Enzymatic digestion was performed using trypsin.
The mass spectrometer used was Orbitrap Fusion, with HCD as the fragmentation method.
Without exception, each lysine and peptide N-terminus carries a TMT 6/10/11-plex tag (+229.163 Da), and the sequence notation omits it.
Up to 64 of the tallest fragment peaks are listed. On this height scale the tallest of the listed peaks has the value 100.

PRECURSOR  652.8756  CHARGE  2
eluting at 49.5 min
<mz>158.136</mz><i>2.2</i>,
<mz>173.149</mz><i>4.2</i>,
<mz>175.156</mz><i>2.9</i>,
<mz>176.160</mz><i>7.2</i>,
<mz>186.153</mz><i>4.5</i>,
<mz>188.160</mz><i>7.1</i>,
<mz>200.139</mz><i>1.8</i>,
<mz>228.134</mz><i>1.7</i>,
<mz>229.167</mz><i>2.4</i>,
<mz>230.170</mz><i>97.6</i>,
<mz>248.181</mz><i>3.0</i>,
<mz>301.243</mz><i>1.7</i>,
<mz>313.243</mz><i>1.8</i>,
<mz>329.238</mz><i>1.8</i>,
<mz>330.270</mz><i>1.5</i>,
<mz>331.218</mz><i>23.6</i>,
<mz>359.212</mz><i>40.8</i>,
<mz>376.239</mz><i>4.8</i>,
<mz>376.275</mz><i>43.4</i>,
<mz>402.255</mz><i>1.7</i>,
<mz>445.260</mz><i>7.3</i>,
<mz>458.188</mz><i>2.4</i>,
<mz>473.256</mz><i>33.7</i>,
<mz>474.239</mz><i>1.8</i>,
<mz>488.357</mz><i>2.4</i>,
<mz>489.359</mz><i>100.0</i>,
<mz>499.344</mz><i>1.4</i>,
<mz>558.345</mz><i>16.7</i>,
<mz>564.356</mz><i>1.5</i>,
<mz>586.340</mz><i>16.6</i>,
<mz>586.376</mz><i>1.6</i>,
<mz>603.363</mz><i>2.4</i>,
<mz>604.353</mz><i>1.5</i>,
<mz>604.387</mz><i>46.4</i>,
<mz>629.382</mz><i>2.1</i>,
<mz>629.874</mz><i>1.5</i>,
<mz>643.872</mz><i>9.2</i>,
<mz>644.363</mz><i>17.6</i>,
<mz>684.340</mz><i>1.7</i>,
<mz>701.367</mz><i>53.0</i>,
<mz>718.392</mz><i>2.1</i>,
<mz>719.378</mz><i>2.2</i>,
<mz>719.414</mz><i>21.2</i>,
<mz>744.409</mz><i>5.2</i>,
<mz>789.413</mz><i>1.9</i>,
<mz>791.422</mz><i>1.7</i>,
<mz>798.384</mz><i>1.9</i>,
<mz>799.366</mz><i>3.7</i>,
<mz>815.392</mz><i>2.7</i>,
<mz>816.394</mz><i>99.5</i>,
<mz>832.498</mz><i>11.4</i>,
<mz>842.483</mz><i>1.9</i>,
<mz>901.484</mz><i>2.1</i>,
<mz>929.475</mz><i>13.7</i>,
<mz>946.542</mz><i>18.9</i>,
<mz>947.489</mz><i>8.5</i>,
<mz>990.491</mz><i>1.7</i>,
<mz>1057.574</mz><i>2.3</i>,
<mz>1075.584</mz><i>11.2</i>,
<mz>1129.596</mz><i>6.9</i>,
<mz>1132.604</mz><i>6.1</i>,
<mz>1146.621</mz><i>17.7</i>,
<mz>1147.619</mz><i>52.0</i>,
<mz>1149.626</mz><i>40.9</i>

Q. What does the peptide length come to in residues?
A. 7 residues.

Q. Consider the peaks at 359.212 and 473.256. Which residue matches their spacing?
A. The residue matching the gap of 114.044 is asparagine (N), residue mass 114.043.

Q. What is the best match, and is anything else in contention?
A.
1. ENLDDLK [secure, 99%]

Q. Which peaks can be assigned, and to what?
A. internal NL-CO (200.139), internal NL (228.134), intact tag (230.170), a1 (331.218), b1 (359.212), y1 (376.275), a2 (445.260), internal NLDD (458.188), b2 (473.256), y2 (489.359), a3 (558.345), b3 (586.340), y3-H2O (586.376), y3 (604.387), p-H2O²⁺ (643.872), p-NH3²⁺ (644.363), b4-NH3 (684.340), b4 (701.367), y4 (719.414), b5-H2O (798.384), b5-NH3 (799.366), b5 (816.394), y5 (832.498), a6 (901.484), b6 (929.475), y6 (946.542)

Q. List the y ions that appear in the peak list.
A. y1, y2, y3, y4, y5 and y6.

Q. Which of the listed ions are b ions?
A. b1, b2, b3, b4, b5 and b6.

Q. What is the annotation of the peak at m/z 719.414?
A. You are looking at y4 at m/z 719.414, which corresponds to the last 4 residues (DDLK), charge 1+.